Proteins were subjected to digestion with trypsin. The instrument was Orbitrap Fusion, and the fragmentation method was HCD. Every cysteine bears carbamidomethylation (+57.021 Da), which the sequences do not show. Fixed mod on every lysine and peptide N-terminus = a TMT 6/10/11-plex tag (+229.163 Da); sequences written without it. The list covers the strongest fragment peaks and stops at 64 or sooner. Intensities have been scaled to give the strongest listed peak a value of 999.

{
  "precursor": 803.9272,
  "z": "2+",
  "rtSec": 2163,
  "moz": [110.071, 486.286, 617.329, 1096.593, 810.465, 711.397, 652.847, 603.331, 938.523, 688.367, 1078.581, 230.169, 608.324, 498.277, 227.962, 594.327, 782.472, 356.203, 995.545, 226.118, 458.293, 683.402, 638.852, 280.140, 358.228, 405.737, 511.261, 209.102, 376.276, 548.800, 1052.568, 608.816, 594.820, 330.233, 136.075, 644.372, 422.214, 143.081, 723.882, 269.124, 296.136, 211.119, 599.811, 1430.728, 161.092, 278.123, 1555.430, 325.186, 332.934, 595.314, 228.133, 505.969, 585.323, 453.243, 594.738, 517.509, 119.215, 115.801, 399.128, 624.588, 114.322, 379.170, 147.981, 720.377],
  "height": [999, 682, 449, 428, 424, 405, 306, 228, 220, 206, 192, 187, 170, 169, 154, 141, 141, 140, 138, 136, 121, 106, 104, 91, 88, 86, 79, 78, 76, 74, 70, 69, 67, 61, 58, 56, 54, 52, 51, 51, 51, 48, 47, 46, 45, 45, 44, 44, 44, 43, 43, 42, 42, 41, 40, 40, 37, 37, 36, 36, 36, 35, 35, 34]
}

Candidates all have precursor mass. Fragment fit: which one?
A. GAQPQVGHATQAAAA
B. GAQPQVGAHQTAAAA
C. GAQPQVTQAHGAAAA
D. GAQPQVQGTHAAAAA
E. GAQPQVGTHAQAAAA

Select D (GAQPQVQGTHAAAAA). Tally of matched b and y ions: 8 for A, 9 for B, 8 for C, 13 for D and 8 for E.

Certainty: very strong, 99%
Assigned peaks: y2 = 161.092 | y6 = 511.261 | b2 = 358.228 | b3 = 486.286 | b5 = 711.397 | b6 = 810.465 | b7 = 938.523 | b8 = 995.545 | b9 = 1096.593 | b10++ = 617.329 | b11++ = 652.847 | b12++ = 688.367 | b13++ = 723.882 | y2-H2O = 143.081 | b9-H2O = 1078.581 | b10-H2O++ = 608.324 | b10-NH3++ = 608.816 | a2 = 330.233 | a3 = 458.293 | a5 = 683.402 | a6 = 782.472 | internal HA = 209.102 | internal QP = 226.118 | internal QV = 228.133 | internal GTH-H2O = 278.123 | internal HAA = 280.140 | internal GTH = 296.136 | internal PQV = 325.186 | internal QPQV = 453.243 | imm H = 110.071 | intact tag = 230.169